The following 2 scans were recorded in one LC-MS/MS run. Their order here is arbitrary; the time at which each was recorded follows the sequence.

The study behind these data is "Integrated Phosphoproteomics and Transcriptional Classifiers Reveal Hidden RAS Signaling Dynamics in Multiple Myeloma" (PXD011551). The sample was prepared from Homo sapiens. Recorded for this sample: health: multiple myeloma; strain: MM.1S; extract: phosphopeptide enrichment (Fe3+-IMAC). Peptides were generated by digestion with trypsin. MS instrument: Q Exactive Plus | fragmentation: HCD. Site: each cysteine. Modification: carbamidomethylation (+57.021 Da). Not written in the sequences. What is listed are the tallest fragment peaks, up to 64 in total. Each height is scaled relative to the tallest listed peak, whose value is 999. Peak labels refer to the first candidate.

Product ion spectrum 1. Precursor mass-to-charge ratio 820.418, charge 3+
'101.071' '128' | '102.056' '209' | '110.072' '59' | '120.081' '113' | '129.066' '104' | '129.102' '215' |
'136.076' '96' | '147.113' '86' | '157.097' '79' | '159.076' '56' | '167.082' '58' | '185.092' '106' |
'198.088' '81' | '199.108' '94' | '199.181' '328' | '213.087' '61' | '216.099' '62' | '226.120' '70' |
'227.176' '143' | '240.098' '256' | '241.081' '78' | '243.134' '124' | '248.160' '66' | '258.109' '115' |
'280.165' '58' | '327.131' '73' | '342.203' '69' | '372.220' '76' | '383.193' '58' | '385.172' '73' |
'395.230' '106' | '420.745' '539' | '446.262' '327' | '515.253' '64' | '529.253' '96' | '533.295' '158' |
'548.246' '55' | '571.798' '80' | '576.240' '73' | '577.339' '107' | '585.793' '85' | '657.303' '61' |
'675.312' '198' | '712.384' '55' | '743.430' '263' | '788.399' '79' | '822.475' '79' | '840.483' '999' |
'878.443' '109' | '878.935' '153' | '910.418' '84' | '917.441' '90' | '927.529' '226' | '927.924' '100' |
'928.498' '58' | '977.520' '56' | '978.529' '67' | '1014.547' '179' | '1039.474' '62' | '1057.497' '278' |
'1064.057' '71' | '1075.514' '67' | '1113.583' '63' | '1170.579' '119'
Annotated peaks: 840.483 [y8], 420.745 [y8²⁺], 446.262 [y4], 1057.497 [b10-H2O], 743.430 [y7], 240.098 [EQ-H2O internal], 129.102 [y1-H2O], 102.056 [imm. E], 675.312 [b6], 1014.547 [y10], 533.295 [y5], 101.071 [imm. Q], 243.134 [LE internal], 1170.579 [b11-H2O], 258.109 [EQ internal], 577.339 [b6-H3PO4], 185.092 [SP internal], 395.230 [SPPL internal], 199.108 [b2], 917.441 [b8], 147.113 [y1], 198.088 [QS-H2O internal], 788.399 [b7], 822.475 [y8-H2O], 157.097 [SP-CO internal], 372.220 [y7²⁺], 576.240 [b5], 342.203 [VLE internal], 1075.514 [b10], 978.529 [b10-H3PO4 iso1], 248.160 [y2], 216.099 [QS internal], 657.303 [b6-H2O], 167.082 [SP-H2O internal], 159.076 [GT internal], 977.520 [b10-H3PO4], 548.246 [a5]
Peptide call: TPS[+79.9663]PLVLEGTIEQSSPPLSPTTK 0.95
RT: 199.7 min

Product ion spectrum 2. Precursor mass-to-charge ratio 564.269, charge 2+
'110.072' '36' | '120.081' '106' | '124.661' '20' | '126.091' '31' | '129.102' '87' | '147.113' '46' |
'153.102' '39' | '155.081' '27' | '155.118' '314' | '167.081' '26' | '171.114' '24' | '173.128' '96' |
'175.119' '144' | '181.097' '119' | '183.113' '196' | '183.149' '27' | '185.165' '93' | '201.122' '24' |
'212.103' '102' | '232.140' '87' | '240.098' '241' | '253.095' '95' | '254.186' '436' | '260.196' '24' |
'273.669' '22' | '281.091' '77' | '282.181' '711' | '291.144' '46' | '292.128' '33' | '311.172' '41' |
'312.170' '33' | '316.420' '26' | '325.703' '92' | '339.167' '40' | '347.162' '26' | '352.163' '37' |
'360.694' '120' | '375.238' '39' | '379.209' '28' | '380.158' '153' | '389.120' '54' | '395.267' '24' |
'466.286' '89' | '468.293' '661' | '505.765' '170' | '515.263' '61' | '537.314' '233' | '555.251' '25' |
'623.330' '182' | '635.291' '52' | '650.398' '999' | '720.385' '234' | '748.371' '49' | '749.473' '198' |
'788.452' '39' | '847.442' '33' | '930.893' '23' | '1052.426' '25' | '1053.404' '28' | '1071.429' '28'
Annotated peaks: 650.398 [y6-H3PO4], 282.181 [b3-H3PO4], 468.293 [y4], 537.314 [y5-H3PO4], 749.473 [y7-H3PO4], 183.113 [b2-H3PO4], 380.158 [b3], 175.119 [y1], 253.095 [a2], 325.703 [y6-H3PO4²⁺], 281.091 [b2], 635.291 [y5], 748.371 [y6], 375.238 [y7-H3PO4²⁺], 352.163 [a3], 847.442 [y7], 395.267 [b4-H3PO4]
Peptide call: S[+79.9663]LVIS[+79.9663]PPVR 0.99
RT: 185.8 min